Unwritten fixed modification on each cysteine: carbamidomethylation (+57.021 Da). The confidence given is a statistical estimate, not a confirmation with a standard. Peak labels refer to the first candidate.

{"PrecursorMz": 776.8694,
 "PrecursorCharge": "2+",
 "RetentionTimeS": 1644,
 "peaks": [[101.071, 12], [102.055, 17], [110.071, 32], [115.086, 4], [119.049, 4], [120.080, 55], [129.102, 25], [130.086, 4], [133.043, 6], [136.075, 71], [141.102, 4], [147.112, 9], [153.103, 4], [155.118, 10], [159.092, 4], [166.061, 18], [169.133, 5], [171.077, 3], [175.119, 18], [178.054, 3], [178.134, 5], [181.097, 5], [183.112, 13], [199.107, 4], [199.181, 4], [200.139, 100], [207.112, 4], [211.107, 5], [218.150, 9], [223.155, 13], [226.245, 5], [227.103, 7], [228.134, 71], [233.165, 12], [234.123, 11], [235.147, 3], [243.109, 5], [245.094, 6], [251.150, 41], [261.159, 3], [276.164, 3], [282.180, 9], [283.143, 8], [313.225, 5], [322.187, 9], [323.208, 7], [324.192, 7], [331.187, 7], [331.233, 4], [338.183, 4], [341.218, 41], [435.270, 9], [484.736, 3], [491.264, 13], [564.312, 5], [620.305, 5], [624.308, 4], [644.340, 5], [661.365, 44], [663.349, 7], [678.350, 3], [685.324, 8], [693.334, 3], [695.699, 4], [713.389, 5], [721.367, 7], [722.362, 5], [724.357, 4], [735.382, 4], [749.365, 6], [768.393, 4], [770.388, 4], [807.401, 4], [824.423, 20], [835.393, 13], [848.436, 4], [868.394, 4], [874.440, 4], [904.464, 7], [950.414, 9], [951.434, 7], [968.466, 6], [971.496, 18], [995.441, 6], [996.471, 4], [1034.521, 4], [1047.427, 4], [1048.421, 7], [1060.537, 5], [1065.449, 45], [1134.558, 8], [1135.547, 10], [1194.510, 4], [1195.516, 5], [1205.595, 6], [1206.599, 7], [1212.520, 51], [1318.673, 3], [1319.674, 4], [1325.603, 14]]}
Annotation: 147.11 -> y_1 +K, 218.15 -> y_2 +A, 331.23 -> y_3 +L, 491.26 -> y_4 +C, 620.31 -> y_5 +E, 835.39 -> y_7 +NT, 950.41 -> y_8 +D, 1065.45 -> y_9 +N[Deamidated], 1212.52 -> y_10 +F, 1325.60 -> y_11 +L, 228.13 -> b_2 +NL, 341.22 -> b_3 +L, 129.10 -> y_1-H2O, 130.09 -> y_1-NH3, 1047.43 -> y_9-H2O, 1048.42 -> y_9-NH3, 1194.51 -> y_10-H2O, 211.11 -> b_2-NH3, 323.21 -> b_3-H2O, 324.19 -> b_3-NH3, 200.14 -> a_2, 313.23 -> a_3, 233.17 -> internal-LF-CO, 261.16 -> internal-LF, 102.06 -> E immonium, 120.08 -> F immonium, 133.04 -> C(cam) immonium, 1195.52 -> y_10-H2O iso1
Interpretation: NLLFN[Deamidated]DNTECLAK, probability 99%
Modified residues: deamidation on N5
Calculated monoisotopic mass: 1551.7239 Da
Explained intensity: 47%
Cleavages seen: 10 of 12
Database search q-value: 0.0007
Residues the ladder does not order: N1-L2, N7-T8

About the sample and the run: Proteins were subjected to digestion with trypsin. The measurements were made on Orbitrap Exploris 480.